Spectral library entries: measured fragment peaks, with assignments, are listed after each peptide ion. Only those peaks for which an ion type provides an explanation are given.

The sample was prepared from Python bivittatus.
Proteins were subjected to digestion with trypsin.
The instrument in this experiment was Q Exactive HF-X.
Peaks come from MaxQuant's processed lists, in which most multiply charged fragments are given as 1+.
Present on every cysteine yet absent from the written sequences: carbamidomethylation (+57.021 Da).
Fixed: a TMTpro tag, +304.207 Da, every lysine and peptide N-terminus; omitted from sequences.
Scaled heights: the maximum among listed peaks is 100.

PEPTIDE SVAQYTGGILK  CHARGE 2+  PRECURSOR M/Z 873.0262
{1745.05, 100} precursor
{451.32, 30} y1
{690.41, 24} b4
{564.40, 19} y2
{562.35, 18} b3
{392.25, 17} b1
{892.58, 16} y6
{791.53, 15} y5
{491.32, 15} b2
{853.47, 14} b5
{1181.65, 14} b9
{1068.56, 13} b8
{1055.64, 12} y7
{1294.73, 10} b10
{954.52, 10} b6
{305.21, 9} tag ion
{1254.74, 9} y9
{734.51, 5} y4
{1183.70, 5} y8
{1153.66, 5} a9
{463.32, 5} a2
{825.48, 5} a5
{1011.54, 4} b7
{677.49, 4} y3
{662.42, 3} a4
{1353.81, 3} y10
{1166.68, 3} y8-NH3
{473.30, 3} b2-H2O
{936.51, 2} b6-H2O
{534.36, 2} a3
{364.25, 2} a1
{136.08, 1} Imm-Y
{993.53, 1} b7-H2O
P(correct): 99%

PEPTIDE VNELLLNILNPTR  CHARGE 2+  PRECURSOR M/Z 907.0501
{1813.09, 100} precursor
{1409.81, 15} y12
{404.28, 8} b1
{873.54, 6} b5
{305.21, 6} tag ion
{1166.73, 6} y10
{760.45, 5} b4
{1053.64, 5} y9
{175.12, 5} y1
{647.37, 5} b3
{373.22, 5} y3
{376.29, 4} a1
{940.56, 4} y8
{986.62, 4} b6
{1213.75, 4} b8
{827.47, 3} y7
{1100.66, 3} b7
{487.26, 3} y4
{356.19, 3} y3-NH3
{1295.78, 2} y11
{470.24, 2} y4-NH3
{1440.87, 2} b10
{518.33, 2} b2
{1326.83, 2} b9
{713.43, 1} y6
{600.35, 1} y5
P(correct): 99%

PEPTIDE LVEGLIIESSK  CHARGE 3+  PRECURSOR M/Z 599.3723
{703.43, 100} b4
{816.51, 81} b5
{625.38, 63} y3
{754.43, 42} y4
{451.32, 40} y1
{538.35, 38} y2
{929.60, 25} b6
{418.30, 20} b1
{867.51, 19} y5
{646.41, 19} b3
{517.37, 17} b2
{736.42, 13} y4-H2O
{788.52, 11} a5
{243.13, 10} int(IE)
{215.14, 8} int(IE-CO)
{305.21, 8} tag ion
{199.18, 7} int(LI-CO)
{390.30, 5} a1
{607.37, 4} y3-H2O
{227.18, 4} int(LI)
{902.60, 3} a6 isotope
{901.60, 2} a6
{199.07, 2} int(ES-H2O)
{1042.68, 2} b7
{849.50, 2} y5-H2O
{980.59, 2} y6
{217.08, 1} int(ES)
P(correct): 99%